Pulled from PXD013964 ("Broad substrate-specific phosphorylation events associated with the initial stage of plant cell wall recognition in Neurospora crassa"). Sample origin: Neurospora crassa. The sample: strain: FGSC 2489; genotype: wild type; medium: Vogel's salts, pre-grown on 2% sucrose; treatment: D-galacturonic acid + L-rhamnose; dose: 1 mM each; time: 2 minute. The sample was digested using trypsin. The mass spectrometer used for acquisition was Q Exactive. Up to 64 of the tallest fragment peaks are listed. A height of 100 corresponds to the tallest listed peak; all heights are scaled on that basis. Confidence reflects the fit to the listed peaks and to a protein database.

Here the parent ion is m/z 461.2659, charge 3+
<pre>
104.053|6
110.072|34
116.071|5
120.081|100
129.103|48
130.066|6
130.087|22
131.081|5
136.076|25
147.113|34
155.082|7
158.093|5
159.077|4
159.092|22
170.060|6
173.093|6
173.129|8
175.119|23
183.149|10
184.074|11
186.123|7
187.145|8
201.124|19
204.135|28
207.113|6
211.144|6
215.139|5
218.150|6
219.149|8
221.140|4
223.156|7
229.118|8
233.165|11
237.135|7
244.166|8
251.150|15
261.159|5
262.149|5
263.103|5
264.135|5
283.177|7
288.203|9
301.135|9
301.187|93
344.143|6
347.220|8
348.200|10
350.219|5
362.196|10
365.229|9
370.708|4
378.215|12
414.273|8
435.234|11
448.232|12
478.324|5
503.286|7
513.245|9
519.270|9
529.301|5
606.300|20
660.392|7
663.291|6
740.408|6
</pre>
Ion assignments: 147.113 (y1), 204.135 (y2), 301.187 (y3), 414.273 (y4), 529.301 (y5), 365.229 (b3), 740.408 (b6), 370.708 (b6^2), 129.103 (y1-18), 130.087 (y1-17), 186.123 (y2-18), 283.177 (y3-18), 211.144 (b2-17), 347.220 (b3-18), 348.200 (b3-17), 362.196 (b6-17^2), 155.082 (int. PG), 201.124 (int. DI-28), 223.156 (int. HL-28), 229.118 (int. DI), 233.165 (int. LF-28), 237.135 (int. VH), 251.150 (int. HL), 261.159 (int. LF), 263.103 (int. FD), 344.143 (int. DID), 350.219 (int. VHL), 513.245 (int. HLFD), 110.072 (H immonium), 120.081 (F immonium)
Proposed peptide: KVHLFDIDIPGK 99%
Modified residues: none
Calculated mass: 1380.7765 Da
Precursor error: -0.5 ppm
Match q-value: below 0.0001
Measured neutral mass: 1380.776 Da
Residues the ladder does not order: K1-H3, L4-D6